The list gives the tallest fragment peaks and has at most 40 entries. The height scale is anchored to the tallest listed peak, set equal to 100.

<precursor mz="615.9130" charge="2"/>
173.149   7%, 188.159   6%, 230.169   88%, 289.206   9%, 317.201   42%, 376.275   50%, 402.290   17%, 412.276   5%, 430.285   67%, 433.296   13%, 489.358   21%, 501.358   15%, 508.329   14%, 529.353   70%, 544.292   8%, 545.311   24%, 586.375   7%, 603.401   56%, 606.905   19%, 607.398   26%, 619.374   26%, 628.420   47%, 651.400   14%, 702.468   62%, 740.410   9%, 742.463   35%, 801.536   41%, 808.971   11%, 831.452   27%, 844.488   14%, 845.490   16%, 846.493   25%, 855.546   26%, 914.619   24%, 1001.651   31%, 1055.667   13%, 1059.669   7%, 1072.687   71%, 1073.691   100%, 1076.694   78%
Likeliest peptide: (+229.16)-SLVVNLK(+229.16)
P(correct): 98%
Runners-up: -
PTMs: a TMT 6/10/11-plex tag on the N-terminus and a TMT 6/10/11-plex tag on K7
Elemental formula: C51[13C]8H105N11[15N]2O14
Calculated mass: 1229.8113 Da
Error: +0.1 ppm
Bond coverage: 6 of 6
Protein's organism: Felis catus
Order not shown by the fragments: none
Peak assignments:
173.149   7% = ?, 188.159   6% = ?, 230.169   88% = tag ion, 289.206   9% = a1, 317.201   42% = b1, 376.275   50% = y1, 402.290   17% = a2, 412.276   5% = b2-H2O, 430.285   67% = b2, 433.296   13% = ?, 489.358   21% = y2, 501.358   15% = a3, 508.329   14% = ?, 529.353   70% = b3, 544.292   8% = ?, 545.311   24% = ?, 586.375   7% = y3-NH3, 603.401   56% = y3, 606.905   19% = parent-H2O^2, 607.398   26% = parent-NH3^2, 619.374   26% = ?, 628.420   47% = b4, 651.400   14% = ?, 702.468   62% = y4, 740.410   9% = ?, 742.463   35% = b5, 801.536   41% = y5, 808.971   11% = ?, 831.452   27% = ?, 844.488   14% = ?, 845.490   16% = ?, 846.493   25% = ?, 855.546   26% = b6, 914.619   24% = y6, 1001.651   31% = ?, 1055.667   13% = ?, 1059.669   7% = ?, 1072.687   71% = ?, 1073.691   100% = ?, 1076.694   78% = ?

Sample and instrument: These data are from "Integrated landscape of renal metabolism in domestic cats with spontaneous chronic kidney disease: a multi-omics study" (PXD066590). In terms of species, the sample is from Felis catus. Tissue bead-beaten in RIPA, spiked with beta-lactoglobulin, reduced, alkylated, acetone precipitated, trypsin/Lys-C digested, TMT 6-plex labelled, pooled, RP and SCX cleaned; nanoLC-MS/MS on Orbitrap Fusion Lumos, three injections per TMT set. Experimental condition: material: kidney cortex. Digestion: trypsin. Instrument for these spectra: Orbitrap Fusion Lumos.